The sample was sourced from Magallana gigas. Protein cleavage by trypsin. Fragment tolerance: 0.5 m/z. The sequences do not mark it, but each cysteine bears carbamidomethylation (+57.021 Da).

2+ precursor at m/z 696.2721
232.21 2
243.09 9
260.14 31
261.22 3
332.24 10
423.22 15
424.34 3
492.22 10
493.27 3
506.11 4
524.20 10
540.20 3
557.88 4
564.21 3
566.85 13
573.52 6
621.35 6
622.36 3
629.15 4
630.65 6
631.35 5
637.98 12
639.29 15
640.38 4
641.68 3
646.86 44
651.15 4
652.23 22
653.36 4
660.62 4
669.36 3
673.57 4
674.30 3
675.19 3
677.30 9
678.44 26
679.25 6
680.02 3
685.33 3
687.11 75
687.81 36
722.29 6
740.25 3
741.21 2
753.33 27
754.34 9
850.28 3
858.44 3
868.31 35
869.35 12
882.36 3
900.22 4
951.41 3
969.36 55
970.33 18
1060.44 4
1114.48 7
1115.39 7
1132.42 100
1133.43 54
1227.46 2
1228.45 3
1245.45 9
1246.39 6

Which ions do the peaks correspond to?
y3 at 332.24 | y4 at 492.22 | y5 at 652.23 | y6 at 753.33 | y7 at 868.31 | y8 at 969.36 | y9 at 1132.42 | y9++ at 566.85 | y10++ at 646.86 | b2 at 260.14 | b3 at 423.22 | b4 at 524.20 | b5 at 639.29 | b6 at 740.25 | b7 at 900.22 | b8 at 1060.44 | b10 at 1245.45 | y7-H2O at 850.28 | y8-H2O at 951.41 | y9-H2O at 1114.48 | y10-H2O++ at 637.98 | b2-NH3 at 243.09 | b4-H2O at 506.11 | b5-H2O at 621.35 | b6-H2O at 722.29 | b7-H2O at 882.36 | b10-H2O at 1227.46 | b10-NH3 at 1228.45 | a2 at 232.21 | precursor-H2O++ at 687.11 | b3 iso1 at 424.34 | y4 iso1 at 493.27 | b5-H2O iso1 at 622.36 | b5 iso1 at 640.38 | y5 iso1 at 653.36 | y6 iso1 at 754.34 | y7 iso1 at 869.35 | y8 iso1 at 970.33 | y9 iso1 at 1133.43 | b10 iso1 at 1246.39

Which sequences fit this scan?
- VCYTDTCCGQK | 0.99

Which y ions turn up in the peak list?
y3, y4, y5, y6, y7, y8, y9 and y10.